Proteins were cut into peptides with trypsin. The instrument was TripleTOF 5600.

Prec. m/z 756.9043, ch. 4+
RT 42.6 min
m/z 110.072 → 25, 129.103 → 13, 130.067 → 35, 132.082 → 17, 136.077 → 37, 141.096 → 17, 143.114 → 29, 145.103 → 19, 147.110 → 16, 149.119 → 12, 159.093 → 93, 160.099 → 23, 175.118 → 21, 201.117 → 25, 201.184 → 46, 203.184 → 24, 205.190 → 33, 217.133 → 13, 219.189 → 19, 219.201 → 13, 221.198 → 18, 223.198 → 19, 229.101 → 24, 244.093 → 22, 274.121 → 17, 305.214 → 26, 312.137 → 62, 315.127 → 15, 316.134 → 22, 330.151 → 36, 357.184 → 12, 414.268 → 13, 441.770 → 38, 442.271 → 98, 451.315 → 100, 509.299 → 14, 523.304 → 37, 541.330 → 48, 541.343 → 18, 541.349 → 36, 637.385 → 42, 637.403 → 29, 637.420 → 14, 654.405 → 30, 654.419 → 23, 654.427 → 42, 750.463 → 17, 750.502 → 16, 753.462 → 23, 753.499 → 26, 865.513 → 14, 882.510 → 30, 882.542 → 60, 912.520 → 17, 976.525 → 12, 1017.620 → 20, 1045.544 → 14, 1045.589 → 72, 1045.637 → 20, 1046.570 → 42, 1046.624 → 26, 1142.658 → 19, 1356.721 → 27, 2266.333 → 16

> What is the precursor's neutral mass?
With 1.00728 as the proton mass, (m/z − 1.00728) × 4 = 3023.588 Da.

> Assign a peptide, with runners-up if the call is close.
[iTRAQ8plex]-HVLVEYPMTLSWEAAQDLWK[iTRAQ8plex]
ID confidence: 99%

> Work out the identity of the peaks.
y1 (451.315) | b1 (442.271) | imm(W) (159.093) | b6 (1045.589) | int(PMT-H2O) (312.137) | b5 (882.542) | b3 (654.427) | b5 2+ (441.770) | b6 2+ (523.304) | imm(Y) (136.077) | int(PMT) (330.151) | y2 (637.403) | b9-H2O (1356.721) | tag ion (305.214) | b4 (753.499) | imm(H) (110.072) | int(PM) (229.101) | int(QD) (244.093) | b7 (1142.658) | b2 (541.343) | int(SW) (274.121) | y4 (865.513) | y5-NH3 (976.525)

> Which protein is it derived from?
Biliverdin reductase (GLRX3, A0ABI7XIW9), residues 93 to 112.

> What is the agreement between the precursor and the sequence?
A theoretical m/z of 756.9083 puts the error at -5.3 ppm.